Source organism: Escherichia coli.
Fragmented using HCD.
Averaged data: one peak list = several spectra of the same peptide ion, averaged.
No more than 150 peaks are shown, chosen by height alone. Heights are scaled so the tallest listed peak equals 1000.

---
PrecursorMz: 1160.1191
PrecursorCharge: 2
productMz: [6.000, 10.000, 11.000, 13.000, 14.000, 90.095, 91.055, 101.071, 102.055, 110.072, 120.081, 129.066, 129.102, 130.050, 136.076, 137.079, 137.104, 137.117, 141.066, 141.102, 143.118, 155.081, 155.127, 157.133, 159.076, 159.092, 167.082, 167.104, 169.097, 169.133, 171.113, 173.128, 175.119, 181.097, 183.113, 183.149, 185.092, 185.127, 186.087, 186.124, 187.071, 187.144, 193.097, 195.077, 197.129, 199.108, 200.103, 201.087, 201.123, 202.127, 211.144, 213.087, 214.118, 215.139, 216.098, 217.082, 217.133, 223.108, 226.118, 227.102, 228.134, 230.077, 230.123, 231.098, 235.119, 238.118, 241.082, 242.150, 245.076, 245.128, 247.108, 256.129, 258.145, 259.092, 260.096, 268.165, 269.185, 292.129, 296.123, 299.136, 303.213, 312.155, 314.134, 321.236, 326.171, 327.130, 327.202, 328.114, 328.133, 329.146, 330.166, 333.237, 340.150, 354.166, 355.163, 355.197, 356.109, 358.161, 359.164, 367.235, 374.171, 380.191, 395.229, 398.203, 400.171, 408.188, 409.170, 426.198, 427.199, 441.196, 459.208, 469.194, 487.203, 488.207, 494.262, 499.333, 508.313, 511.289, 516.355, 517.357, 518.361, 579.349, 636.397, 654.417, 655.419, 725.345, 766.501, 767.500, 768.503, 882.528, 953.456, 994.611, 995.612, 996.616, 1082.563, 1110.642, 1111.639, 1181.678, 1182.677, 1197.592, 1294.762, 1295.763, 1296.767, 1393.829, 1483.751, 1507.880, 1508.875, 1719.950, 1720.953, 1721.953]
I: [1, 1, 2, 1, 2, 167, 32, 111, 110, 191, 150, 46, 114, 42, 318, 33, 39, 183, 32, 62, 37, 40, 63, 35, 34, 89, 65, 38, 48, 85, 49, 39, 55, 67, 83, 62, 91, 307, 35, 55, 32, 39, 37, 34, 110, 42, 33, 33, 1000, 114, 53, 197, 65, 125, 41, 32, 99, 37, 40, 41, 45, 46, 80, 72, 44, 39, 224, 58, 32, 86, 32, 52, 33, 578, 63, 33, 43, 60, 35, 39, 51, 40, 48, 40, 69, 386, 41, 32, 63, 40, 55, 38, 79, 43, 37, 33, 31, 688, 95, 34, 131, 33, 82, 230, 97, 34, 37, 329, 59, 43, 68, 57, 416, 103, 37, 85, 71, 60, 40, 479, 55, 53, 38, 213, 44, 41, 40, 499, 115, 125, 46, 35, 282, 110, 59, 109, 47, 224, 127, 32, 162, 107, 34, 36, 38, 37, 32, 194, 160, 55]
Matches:
1) DLEEIPDNVIADLDIHPVK[Label:13C(6)15N(2)]R[Label:13C(6)15N(4)] (0.99)
Mods: a heavy SILAC label on K19 and a heavy SILAC label on R20 | Formula: C89[13C]12H165N21[15N]6O34 | Monoisotopic mass: 2318.2237 Da | Intensity explained: 65% | Backbone bonds with an ion: 15 of 19 | Protein match: Lon protease (lon, P0A9M0)
Assignments: 185.127 (y1), 321.236 (y2), 517.357 (y4), 654.417 (y5), 767.500 (y6), 882.528 (y7), 995.612 (y8), 1110.642 (y9), 1181.678 (y10), 1294.762 (y11), 1393.829 (y12), 1507.880 (y13), 1719.950 (y15), 358.161 (b3), 487.203 (b4), 340.150 (b3-H2O), 469.194 (b4-H2O), 201.123 (a2), 330.166 (a3), 459.208 (a4), 159.076 (int AD-CO), 169.133 (int PV-CO), 183.149 (int IP-CO), 185.092 (int PD-CO), 186.124 (int NV-CO), 187.071 (int AD), 197.129 (int PV), 211.144 (int IP), 213.087 (int PD), 214.118 (int NV), 230.077 (int DN), 231.098 (int EE-CO), 235.119 (int HP), 241.082 (int EE-H2O), 259.092 (int EE), 326.171 (int IPD), 327.130 (int PDN), 327.202 (int NVI), 329.146 (int DNV), 333.237 (int PVK[Label:13C(6)15N(2)]), 426.198 (int PDNV), 102.055 (imm E), 110.072 (imm H), 202.127 (a2 M+1), 260.096 (int EE M+1), 328.133 (int PDN M+1), 359.164 (b3 M+1), 427.199 (int PDNV M+1), 488.207 (b4 M+1), 518.361 (y4 M+1), 655.419 (y5 M+1), 768.503 (y6 M+1), 996.616 (y8 M+1), 1111.639 (y9 M+1), 1182.677 (y10 M+1), 1295.763 (y11 M+1), 1296.767 (y11 M+2), 1508.875 (y13 M+1), 1720.953 (y15 M+1), 1721.953 (y15 M+2)